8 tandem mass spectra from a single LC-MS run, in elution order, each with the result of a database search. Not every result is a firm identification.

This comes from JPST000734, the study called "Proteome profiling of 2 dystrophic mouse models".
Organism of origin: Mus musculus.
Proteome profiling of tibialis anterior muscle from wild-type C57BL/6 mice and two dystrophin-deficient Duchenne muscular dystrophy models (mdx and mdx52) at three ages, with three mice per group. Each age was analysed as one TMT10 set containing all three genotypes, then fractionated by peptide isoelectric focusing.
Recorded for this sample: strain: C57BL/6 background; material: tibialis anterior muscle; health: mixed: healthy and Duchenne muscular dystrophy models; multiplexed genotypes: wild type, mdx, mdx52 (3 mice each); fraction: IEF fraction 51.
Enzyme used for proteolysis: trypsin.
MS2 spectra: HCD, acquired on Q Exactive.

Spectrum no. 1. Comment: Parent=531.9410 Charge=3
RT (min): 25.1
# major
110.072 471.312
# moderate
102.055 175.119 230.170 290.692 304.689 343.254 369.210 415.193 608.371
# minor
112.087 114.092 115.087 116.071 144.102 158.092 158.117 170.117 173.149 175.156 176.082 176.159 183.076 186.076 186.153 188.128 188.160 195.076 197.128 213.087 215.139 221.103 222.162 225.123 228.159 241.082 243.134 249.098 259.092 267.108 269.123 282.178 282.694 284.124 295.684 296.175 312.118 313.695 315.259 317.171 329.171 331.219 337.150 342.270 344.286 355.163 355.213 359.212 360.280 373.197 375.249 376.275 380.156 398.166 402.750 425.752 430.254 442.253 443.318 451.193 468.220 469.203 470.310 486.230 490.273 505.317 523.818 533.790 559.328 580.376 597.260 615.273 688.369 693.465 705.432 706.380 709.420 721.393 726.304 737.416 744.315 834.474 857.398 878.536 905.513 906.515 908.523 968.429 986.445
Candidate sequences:
- [TMT6plex]-IQHELEEAEE[Dehydrated]R, 70%
- [TMT6plex]-IQHELEEAE[Dehydrated]ER, 10%
- [TMT6plex]-LQHELEEAE[Dehydrated]ER, 10%
Measured neutral mass: 1592.801 Da
Peaks accounted for, assuming the first: 175.119 y1, 415.193 y3, 486.230 y4, 615.273 y5, 744.315 y6, 857.398 y7, 986.445 y8, 343.254 b1, 471.312 b2, 608.371 b3, 304.689 b3^2+, 737.416 b4, 369.210 b4^2+, 425.752 b5^2+, 490.273 b6^2+, 158.092 y1-NH3, 269.123 y2-NH3, 398.166 y3-NH3, 468.220 y4-H2O, 469.203 y4-NH3, 597.260 y5-H2O, 726.304 y6-H2O, 968.429 y8-H2O, 295.684 b3-H2O^2+, 296.175 b3-NH3^2+, 315.259 a1, 443.318 a2, 580.376 a3, 709.420 a4, 213.087 internal EE[Dehydrated]-CO, 215.139 internal EL-CO, 225.123 internal EL-H2O, 241.082 internal EE[Dehydrated], 243.134 internal EL, 249.098 internal HE-H2O, 259.092 internal EE, 267.108 internal HE, 312.118 internal AEE[Dehydrated], 102.055 Imm-E, 110.072 Imm-H, 112.087 Imm-R-NH3, 230.170 tag ion

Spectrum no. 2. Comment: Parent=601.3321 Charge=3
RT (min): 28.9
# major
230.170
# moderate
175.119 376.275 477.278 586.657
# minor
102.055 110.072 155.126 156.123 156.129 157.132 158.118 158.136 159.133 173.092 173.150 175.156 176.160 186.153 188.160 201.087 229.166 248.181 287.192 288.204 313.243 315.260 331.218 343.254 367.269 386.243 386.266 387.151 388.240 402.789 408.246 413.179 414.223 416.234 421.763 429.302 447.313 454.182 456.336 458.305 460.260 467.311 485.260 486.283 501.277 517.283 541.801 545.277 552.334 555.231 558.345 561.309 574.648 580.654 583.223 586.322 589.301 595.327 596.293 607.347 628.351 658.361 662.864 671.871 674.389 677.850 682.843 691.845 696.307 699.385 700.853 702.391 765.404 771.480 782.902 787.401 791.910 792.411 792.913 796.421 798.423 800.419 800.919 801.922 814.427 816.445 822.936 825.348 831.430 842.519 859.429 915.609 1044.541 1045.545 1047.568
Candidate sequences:
- [TMT6plex]-TEELEEAK[TMT6plex]K[TMT6plex], carrying a calcium ion in place of two protons (+37.947 Da) at an undetermined site, 90%
Measured neutral mass: 1800.974 Da
Peaks accounted for: 376.275 y1, 367.269 y2^2+, 402.789 y3^2+, 486.283 y4^2+, 607.347 y6^2+, 671.871 y7^2+, 331.218 b1, 460.260 b2, 589.301 b3, 702.391 b4, 831.430 b5, 477.278 y4-H2O^2+, 541.801 y5-H2O^2+, 662.864 y7-H2O^2+, 561.309 a3, 674.389 a4, 595.327 precursor-H2O^3+, 596.293 internal E[Cation:Ca]AK[TMT6plex], 102.055 Imm-E, 230.170 tag ion

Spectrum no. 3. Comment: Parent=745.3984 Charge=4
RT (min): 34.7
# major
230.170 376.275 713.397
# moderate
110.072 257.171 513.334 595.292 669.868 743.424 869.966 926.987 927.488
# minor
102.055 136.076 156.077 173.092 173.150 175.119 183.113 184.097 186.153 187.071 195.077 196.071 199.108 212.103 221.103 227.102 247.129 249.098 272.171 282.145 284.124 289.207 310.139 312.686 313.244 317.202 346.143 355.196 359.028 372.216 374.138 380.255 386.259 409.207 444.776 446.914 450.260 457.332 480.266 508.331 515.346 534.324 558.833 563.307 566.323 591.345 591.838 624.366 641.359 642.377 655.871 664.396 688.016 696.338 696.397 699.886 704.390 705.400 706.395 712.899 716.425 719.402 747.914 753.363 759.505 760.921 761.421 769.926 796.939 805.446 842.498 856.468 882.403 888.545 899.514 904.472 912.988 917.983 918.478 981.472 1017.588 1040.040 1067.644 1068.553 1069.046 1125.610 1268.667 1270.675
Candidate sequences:
- [TMT6plex]-SYDTGEVK[TMT6plex]VTAENPEGVTEHK[TMT6plex] isolated at M+1, 99%
Elemental formula: C121[13C]12H212N29[15N]3O44; From protein: Titin (Ttn, A2ASS6); Location: 1910-1930; Measured neutral mass: 2977.564 Da (M+1 peak)
Peaks accounted for: 376.275 y1, 513.334 y2, 257.171 y2^2+, 642.377 y3, 743.424 y4, 372.216 y4^2+, 842.498 y5, 899.514 y6, 450.260 y6^2+, 1125.610 y8, 563.307 y8^2+, 761.421 y17^3+, 317.202 b1, 480.266 b2, 595.292 b3, 696.338 b4, 753.363 b5, 882.403 b6, 981.472 b7, 669.868 b8^2+, 719.402 b9^2+, 769.926 b10^2+, 805.446 b11^2+, 869.966 b12^2+, 926.987 b13^2+, 1040.040 b15^2+, 1068.553 b16^2+, 624.366 y3-H2O, 312.686 y3-H2O^2+, 760.921 b10-H2O^2+, 917.983 b13-H2O^2+, 918.478 b13-NH3^2+, 289.207 a1, 173.092 internal TA, 187.071 internal GE, 199.108 internal PE-CO, 212.103 internal NP, 227.102 internal PE, 284.124 internal PEG, 457.332 internal VK[TMT6plex], 102.055 Imm-E, 110.072 Imm-H, 136.076 Imm-Y, 230.170 tag ion, 927.488 b13^2+ isotope, 1069.046 b16^2+ isotope

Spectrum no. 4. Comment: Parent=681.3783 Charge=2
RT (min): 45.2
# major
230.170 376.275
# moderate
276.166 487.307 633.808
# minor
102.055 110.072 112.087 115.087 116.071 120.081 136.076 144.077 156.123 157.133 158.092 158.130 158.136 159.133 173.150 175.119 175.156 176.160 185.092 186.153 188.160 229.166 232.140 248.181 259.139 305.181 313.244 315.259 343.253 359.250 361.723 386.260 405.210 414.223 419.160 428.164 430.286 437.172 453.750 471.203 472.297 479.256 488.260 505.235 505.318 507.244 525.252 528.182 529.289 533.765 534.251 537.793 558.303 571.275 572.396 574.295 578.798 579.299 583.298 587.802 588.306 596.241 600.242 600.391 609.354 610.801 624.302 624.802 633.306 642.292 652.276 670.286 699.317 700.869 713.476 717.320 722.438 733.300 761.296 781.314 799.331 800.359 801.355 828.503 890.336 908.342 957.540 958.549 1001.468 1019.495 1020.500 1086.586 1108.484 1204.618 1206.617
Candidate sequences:
- [TMT6plex]-ISGLIDEETR, 75%
Measured neutral mass: 1360.742 Da
Peaks accounted for: 175.119 y1, 276.166 y2, 405.210 y3, 534.251 y4, 1019.495 y9, 343.253 b1, 430.286 b2, 487.307 b3, 600.391 b4, 713.476 b5, 828.503 b6, 957.540 b7, 1086.586 b8, 158.092 y1-NH3, 259.139 y2-NH3, 315.259 a1, 572.396 a4, 102.055 Imm-E, 112.087 Imm-R-NH3, 230.170 tag ion, 958.549 b7 isotope, 1020.500 y9 isotope

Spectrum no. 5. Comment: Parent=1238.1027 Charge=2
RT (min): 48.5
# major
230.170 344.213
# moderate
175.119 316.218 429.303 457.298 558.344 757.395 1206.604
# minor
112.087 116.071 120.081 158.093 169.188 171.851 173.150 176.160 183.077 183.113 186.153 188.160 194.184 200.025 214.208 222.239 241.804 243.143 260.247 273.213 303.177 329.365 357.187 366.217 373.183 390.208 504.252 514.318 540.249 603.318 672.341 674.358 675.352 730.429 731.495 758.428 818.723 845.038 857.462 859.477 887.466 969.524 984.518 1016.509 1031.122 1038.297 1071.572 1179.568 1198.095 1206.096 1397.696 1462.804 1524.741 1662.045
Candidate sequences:
- [TMT6plex]-NLTE[Methyl]GEEYTFQVM[Oxidation]AVNSAGR, 85%
Elemental formula: C103[13C]4H168N27[15N]O37S; Precursor error: -1.7 ppm; From protein: Titin (Ttn, A2ASS6); Location: 22815-22834; Measured neutral mass: 2474.191 Da
Peaks accounted for: 175.119 y1, 303.177 y3, 390.208 y4, 504.252 y5, 603.318 y6, 674.358 y7, 344.213 b1, 457.298 b2, 558.344 b3, 758.428 b5, 887.466 b6, 1016.509 b7, 1179.568 b8, 158.093 y1-NH3, 373.183 y4-NH3, 757.395 y8-CH4SO, 984.518 y10-CH4SO, 1524.741 y14-CH4SO, 316.218 a1, 429.303 a2, 730.429 a5, 859.477 a6, 112.087 Imm-R-NH3, 120.081 Imm-F, 230.170 tag ion

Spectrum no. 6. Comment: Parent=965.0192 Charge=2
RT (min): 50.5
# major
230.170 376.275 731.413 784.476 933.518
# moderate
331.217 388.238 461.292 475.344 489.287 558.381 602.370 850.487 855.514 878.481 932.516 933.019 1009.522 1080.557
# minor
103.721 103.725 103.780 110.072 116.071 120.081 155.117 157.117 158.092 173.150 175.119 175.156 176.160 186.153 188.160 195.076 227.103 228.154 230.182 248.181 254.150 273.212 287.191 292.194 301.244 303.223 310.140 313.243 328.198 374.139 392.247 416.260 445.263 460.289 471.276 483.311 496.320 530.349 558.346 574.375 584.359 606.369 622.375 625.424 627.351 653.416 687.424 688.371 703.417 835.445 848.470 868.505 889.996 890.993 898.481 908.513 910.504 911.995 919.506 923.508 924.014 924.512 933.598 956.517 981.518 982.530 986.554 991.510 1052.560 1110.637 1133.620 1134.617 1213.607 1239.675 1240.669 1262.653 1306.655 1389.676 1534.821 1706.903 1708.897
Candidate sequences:
- [TMT6plex]-TGTLEFMAPEM[Oxidation]VK[TMT6plex] isolated at M+1, 99%
Elemental formula: C80[13C]8H144N16[15N]2O25S2; From protein: Striated muscle-specific serine/threonine-protein kinase (Speg, Q62407); Location: 3117-3129; Measured neutral mass: 1928.024 Da (M+1 peak)
Peaks accounted for: 376.275 y1, 475.344 y2, 622.375 y3, 848.470 y5, 919.506 y6, 331.217 b1, 388.238 b2, 489.287 b3, 602.370 b4, 731.413 b5, 878.481 b6, 1009.522 b7, 1080.557 b8, 1306.655 b10, 558.381 y3-CH4SO, 687.424 y4-CH4SO, 784.476 y5-CH4SO, 855.514 y6-CH4SO, 986.554 y7-CH4SO, 1133.620 y8-CH4SO, 471.276 b3-H2O, 584.359 b4-H2O, 991.510 b7-H2O, 303.223 a1, 461.292 a3, 574.375 a4, 703.417 a5, 850.487 a6, 1052.560 a8, 932.516 precursor-CH4SO^2+, 374.139 internal PEM[Oxidation], 120.081 Imm-F, 230.170 tag ion, 933.019 precursor-CH4SO^2+ isotope, 933.518 precursor-CH4SO^2+ 2nd isotope, 1134.617 y8-CH4SO isotope

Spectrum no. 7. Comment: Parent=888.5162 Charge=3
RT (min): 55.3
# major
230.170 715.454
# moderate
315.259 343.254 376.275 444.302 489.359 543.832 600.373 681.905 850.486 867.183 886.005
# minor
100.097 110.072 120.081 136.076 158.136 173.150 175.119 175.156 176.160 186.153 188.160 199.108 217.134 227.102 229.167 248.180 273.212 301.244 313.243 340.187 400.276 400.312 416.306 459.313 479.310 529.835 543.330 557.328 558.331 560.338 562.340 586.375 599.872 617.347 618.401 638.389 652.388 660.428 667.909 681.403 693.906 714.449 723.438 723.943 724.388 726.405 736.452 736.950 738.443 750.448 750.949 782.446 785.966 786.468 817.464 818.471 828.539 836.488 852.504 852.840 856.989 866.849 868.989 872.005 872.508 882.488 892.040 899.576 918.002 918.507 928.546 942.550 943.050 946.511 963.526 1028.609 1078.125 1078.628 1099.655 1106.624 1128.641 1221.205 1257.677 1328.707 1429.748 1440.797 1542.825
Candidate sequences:
- [TMT6plex]-ITPFEEK[TMT6plex]M[Oxidation]IAEAIPELK[TMT6plex] isolated at M+1, 99%
Elemental formula: C114[13C]12H207N22[15N]3O34S; From protein: Malate dehydrogenase, mitochondrial (Mdh2, P08249); Location: 308-324; Measured neutral mass: 2662.527 Da (M+1 peak)
Peaks accounted for: 376.275 y1, 489.359 y2, 618.401 y3, 715.454 y4, 828.539 y5, 899.576 y6, 1028.609 y7, 1099.655 y8, 343.254 b1, 444.302 b2, 817.464 b5, 946.511 b6, 652.388 b7^2+, 782.446 b9^2+, 882.488 b11^2+, 918.002 b12^2+, 315.259 a1, 416.306 a2, 918.507 a6, 866.849 precursor-CH4SO^3+, 340.187 internal IPE, 120.081 Imm-F, 230.170 tag ion, 818.471 b5 isotope, 867.183 precursor-CH4SO^3+ isotope

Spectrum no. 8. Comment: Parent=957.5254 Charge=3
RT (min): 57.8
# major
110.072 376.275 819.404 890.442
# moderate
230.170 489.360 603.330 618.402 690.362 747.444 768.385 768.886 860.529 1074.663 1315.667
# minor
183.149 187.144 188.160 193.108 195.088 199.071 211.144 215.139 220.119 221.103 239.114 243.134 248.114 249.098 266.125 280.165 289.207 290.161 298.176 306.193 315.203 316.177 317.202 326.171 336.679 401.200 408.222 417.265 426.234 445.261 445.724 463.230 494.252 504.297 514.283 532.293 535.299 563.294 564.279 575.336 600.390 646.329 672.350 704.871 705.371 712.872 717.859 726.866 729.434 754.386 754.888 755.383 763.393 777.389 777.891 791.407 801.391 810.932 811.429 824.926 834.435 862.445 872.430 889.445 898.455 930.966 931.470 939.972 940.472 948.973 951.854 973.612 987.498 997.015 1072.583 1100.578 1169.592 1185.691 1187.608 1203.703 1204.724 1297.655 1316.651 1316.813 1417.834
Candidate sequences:
- [TMT6plex]-SQSASEAPLSQHTLETLLEEIK[TMT6plex] isolated at M+1, 99%
Elemental formula: C119[13C]8H211N29[15N]2O43; From protein: Coronin-6 (Coro6, Q920M5); Location: 422-443; Measured neutral mass: 2869.554 Da (M+1 peak)
Peaks accounted for: 376.275 y1, 489.360 y2, 618.402 y3, 747.444 y4, 860.529 y5, 973.612 y6, 1074.663 y7, 1203.703 y8, 1417.834 y10, 317.202 b1, 445.261 b2, 532.293 b3, 603.330 b4, 690.362 b5, 819.404 b6, 890.442 b7, 987.498 b8, 1100.578 b9, 1187.608 b10, 1315.667 b11, 726.866 b12^2+, 777.389 b13^2+, 898.455 b15^2+, 948.973 b16^2+, 600.390 y3-H2O, 729.434 y4-H2O, 1185.691 y8-H2O, 514.283 b3-H2O, 672.350 b5-H2O, 801.391 b6-H2O, 872.430 b7-H2O, 1169.592 b10-H2O, 1297.655 b11-H2O, 717.859 b12-H2O^2+, 768.385 b13-H2O^2+, 824.926 b14-H2O^2+, 889.445 b15-H2O^2+, 939.972 b16-H2O^2+, 940.472 b16-NH3^2+, 997.015 b17-NH3^2+, 289.207 a1, 417.265 a2, 504.297 a3, 575.336 a4, 791.407 a6, 862.445 a7, 1072.583 a9, 183.149 internal PL-CO, 187.144 internal TL-CO, 211.144 internal PL, 215.139 internal TL, 221.103 internal HT-H2O, 239.114 internal HT, 243.134 internal LE, 266.125 internal QH, 280.165 internal PLS-H2O, 298.176 internal PLS, 426.234 internal PLSQ, 563.294 internal PLSQH, 110.072 Imm-H, 230.170 tag ion, 768.886 b13-H2O^2+ isotope, 777.891 b13^2+ isotope